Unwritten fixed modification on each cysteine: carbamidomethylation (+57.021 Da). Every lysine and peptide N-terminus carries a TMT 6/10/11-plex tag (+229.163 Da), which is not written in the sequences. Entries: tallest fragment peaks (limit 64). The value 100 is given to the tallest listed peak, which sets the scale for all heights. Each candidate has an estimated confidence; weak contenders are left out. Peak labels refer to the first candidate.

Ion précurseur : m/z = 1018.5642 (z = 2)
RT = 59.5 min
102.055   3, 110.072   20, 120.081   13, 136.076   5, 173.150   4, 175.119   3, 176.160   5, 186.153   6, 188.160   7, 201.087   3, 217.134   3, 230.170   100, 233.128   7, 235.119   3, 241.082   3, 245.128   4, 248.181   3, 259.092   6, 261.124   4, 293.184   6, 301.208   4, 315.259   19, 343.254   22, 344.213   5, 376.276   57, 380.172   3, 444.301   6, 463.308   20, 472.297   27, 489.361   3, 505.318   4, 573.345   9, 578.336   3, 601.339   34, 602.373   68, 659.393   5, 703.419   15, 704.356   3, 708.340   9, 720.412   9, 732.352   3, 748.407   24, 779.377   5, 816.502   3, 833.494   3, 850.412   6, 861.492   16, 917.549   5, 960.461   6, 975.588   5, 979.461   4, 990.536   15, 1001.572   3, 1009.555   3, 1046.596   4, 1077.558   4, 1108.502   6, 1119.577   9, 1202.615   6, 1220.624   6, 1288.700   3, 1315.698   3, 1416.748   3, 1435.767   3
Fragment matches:
102.055 E immonium
120.081 F immonium
230.170 whole tag
241.082 internal EE-H2O
259.092 internal EE
315.259 a1
343.254 b1
376.276 y1
444.301 a2
472.297 b2
505.318 y2
573.345 a3
601.339 b3
602.373 y3
703.419 y4
720.412 a4
748.407 b4
816.502 y5
833.494 a5
861.492 b5
917.549 y6
990.536 b6
1009.555 precursor-H2O++
1046.596 y7
1119.577 b7
1202.615 b8-H2O
1220.624 b8
1315.698 b9-H2O
1416.748 b10-H2O
Sequences that fit:
  IEEFLEETLTPEK, 0.99
Modifications: only the fixed ones; Error: +0.4 ppm; Backbone bonds with an ion: 12 of 12; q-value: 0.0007; Protein: Chloride intracellular channel protein 5 (Clic5, Q8BXK9); Position in protein: 88-100; Precursor neutral mass: 2035.114 Da

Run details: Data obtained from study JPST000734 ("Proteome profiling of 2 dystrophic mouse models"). Sample origin: Mus musculus. Digested with trypsin. Recorded with HCD fragmentation (instrument: Q Exactive).